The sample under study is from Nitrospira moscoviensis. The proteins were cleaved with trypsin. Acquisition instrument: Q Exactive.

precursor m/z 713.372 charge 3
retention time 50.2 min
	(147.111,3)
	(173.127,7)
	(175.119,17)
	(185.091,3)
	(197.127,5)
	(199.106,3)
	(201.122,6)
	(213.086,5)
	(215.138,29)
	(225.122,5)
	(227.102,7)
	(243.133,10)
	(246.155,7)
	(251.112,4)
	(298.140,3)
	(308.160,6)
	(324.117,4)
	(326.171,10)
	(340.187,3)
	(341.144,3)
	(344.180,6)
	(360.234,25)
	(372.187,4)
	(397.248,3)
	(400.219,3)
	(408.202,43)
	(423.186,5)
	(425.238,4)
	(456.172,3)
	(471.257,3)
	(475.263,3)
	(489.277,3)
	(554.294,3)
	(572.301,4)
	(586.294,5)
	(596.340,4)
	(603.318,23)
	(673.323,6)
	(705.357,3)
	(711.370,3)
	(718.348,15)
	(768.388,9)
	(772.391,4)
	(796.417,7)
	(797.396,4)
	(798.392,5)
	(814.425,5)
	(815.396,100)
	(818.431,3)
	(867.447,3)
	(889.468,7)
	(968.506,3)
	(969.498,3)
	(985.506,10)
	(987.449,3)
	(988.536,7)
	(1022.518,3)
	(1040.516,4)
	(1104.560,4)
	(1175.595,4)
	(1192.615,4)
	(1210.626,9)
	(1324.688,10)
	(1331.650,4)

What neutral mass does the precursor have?
That works out to 2137.094 Da: (m/z − 1.00728) × 3.

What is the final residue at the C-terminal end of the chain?
Arginine, symbol R.

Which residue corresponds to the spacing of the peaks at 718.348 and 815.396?
The residue mass of proline (P) is 97.053, which matches the gap of 97.048.

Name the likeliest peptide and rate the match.
ELTVGDKAPELGIPDQDGKR [99%]

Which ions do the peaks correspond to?
  173.127 internal TV-CO
  175.119 y1
  185.091 internal PD-CO
  199.106 internal PE-CO
  201.122 internal TV
  213.086 internal PD
  215.138 a2
  225.122 b2-H2O
  227.102 internal PE
  243.133 b2
  298.140 internal APE
  326.171 b3-H2O
  340.187 internal PEL
  341.144 internal PDQ
  344.180 b3
  360.234 y3
  372.187 internal GDKA
  400.219 internal VGDK
  408.202 y7²⁺
  425.238 b4-H2O
  456.172 internal PDQD
  475.263 y4
  586.294 y5-NH3
  603.318 y5
  718.348 y6
  796.417 b8-H2O
  797.396 b8-NH3
  814.425 b8
  815.396 y7
  985.506 y9
  1022.518 b10-H2O
  1040.516 b10
  1192.615 b12-H2O
  1210.626 b12
  1324.688 y12

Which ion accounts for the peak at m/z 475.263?
The ion y4 accounts for m/z 475.263: the last 4 residues (DGKR), charge 1+.

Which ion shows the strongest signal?
The signal at m/z 815.396 is annotated y7: the last 7 residues (PDQDGKR), charge 1+.

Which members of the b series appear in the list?
b2, b3, b8, b10 and b12.

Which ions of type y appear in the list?
y1, y3, y4, y5, y6, y7, y9 and y12.